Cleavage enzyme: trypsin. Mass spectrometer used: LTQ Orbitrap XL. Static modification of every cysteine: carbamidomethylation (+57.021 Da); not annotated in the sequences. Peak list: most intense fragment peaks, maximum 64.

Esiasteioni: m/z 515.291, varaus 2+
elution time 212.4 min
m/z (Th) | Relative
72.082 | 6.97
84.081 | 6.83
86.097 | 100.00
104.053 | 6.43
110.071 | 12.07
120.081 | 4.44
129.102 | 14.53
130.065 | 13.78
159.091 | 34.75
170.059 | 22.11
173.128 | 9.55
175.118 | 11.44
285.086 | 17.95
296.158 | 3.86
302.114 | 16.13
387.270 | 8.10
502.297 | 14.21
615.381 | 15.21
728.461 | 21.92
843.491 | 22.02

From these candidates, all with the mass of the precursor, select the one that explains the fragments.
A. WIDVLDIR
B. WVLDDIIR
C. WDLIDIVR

Candidate C: WDLIDIVR.

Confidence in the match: 99%
Fragment ions:
175.118 → y(1)
387.270 → y(3)
502.297 → y(4)
615.381 → y(5)
728.461 → y(6)
843.491 → y(7)
302.114 → b(2)
72.082 → imm V
86.097 → imm L/I
159.091 → imm W